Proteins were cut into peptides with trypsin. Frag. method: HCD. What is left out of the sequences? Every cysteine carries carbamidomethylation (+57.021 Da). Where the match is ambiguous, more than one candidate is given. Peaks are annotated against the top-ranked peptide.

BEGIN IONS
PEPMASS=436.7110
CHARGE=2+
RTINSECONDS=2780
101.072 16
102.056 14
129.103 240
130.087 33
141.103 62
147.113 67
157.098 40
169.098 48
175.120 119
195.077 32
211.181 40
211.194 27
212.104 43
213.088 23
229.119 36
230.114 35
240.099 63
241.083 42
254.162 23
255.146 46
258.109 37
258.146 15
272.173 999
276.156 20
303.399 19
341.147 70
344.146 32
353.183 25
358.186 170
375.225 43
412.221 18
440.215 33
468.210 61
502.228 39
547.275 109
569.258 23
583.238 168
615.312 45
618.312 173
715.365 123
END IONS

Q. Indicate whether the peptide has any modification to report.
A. No modifications to list.

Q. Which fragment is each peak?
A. 272.17 y2, 583.24 b5-H2O, 175.12 y1, 240.10 b2-H2O, 468.21 b4-H2O, 255.15 y2-NH3, 615.31 y5, 241.08 b2-NH3, 502.23 y4, 258.11 b2, 229.12 internal LD, 230.11 a2, 344.15 internal LDD, 353.18 b3-H2O, 213.09 internal DP, 254.16 y2-H2O, 101.07 a1, 102.06 immonium E

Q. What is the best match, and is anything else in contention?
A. QELDDPR, almost certain, 99%

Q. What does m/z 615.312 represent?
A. m/z 615.312 is identified as y5, representing the last 5 residues (LDDPR), charge 1+.

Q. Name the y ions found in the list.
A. y1, y2, y4 and y5.